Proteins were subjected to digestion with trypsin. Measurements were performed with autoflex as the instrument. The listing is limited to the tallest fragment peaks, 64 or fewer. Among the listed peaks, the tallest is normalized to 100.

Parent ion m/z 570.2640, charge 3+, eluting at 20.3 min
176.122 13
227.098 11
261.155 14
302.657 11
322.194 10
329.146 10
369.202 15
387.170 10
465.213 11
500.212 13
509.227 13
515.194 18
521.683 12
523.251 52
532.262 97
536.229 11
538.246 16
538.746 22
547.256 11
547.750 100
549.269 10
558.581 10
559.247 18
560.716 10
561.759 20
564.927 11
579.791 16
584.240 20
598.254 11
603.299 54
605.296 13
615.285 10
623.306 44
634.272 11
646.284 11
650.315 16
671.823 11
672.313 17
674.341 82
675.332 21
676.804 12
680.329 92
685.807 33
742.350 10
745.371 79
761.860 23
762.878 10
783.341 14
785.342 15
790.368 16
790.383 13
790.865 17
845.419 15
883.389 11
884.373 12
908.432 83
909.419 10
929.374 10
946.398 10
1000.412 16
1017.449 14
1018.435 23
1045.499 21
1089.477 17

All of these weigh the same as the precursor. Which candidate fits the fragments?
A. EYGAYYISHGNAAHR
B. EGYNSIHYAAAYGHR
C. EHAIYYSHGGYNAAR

B.

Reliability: high
Marked peaks:
y(3)	369.202
b(9)-H2O²⁺	509.227
y(9)²⁺	523.251
y(4)	532.262
y(10)²⁺	579.791
y(5)	603.299
y(11)²⁺	623.306
b(6)-H2O	646.284
y(12)-NH3²⁺	671.823
y(6)	674.341
y(12)²⁺	680.329
y(7)	745.371
y(13)²⁺	761.860
b(7)-H2O	783.341
y(14)²⁺	790.368
y(14)²⁺ M+1	790.865
y(8)	908.432
b(8)-H2O	946.398
b(9)-H2O	1017.449
b(9)-NH3	1018.435
y(9)	1045.499
b(10)-NH3	1089.477